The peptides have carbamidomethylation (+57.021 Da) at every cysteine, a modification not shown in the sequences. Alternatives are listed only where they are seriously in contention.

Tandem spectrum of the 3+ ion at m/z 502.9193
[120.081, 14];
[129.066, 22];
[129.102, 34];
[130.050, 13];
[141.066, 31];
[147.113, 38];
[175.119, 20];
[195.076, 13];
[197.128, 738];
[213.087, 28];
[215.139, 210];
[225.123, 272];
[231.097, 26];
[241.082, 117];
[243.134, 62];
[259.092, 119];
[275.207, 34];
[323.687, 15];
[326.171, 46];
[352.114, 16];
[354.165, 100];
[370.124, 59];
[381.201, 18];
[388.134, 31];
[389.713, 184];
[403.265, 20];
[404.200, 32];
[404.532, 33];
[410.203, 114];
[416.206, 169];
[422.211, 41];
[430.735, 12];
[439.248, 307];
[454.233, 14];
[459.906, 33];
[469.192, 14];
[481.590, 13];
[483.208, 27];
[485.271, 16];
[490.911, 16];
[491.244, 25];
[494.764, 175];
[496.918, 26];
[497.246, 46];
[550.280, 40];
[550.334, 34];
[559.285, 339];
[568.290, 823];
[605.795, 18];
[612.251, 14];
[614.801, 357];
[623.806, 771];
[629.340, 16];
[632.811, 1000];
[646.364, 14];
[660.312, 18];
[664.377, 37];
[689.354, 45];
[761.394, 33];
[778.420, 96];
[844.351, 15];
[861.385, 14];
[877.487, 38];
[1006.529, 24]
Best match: ELEEEVNNFQKK
Conf.: confident, 99%
Mods: none
Elemental formula: C65H103N17O24
Explained intensity: 74%
Cleavages seen: 11 of 11
Measured neutral mass: 1505.736 Da
Ions assigned:
- imm(F), 120.081
- y1-H2O, 129.102
- y1, 147.113
- a2, 215.139
- b2-H2O, 225.123
- int(EE-CO), 231.097
- int(EE-H2O), 241.082
- b2, 243.134
- int(EE), 259.092
- y2, 275.207
- b3-H2O, 354.165
- int(EEE-H2O), 370.124
- y6-NH3 2+, 381.201
- int(EEE), 388.134
- y6 2+, 389.713
- y3, 403.265
- y10 3+, 422.211
- y7-NH3 2+, 430.735
- y7 2+, 439.248
- y11 3+, 459.906
- b4-H2O, 483.208
- y8-H2O 2+, 494.764
- parent-H2O 3+, 496.918
- parent-NH3 3+, 497.246
- y4, 550.334
- y9-H2O 2+, 559.285
- y9 2+, 568.290
- b5-H2O, 612.251
- y10-H2O 2+, 623.806
- y10 2+, 632.811
- y5, 664.377
- y11 2+, 689.354
- y6-NH3, 761.394
- y6, 778.420
- y7, 877.487
- y8, 1006.529

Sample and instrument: Sample details: run type: standard. For these spectra the fragmentation method was HCD. Sample: chemically synthesised peptides.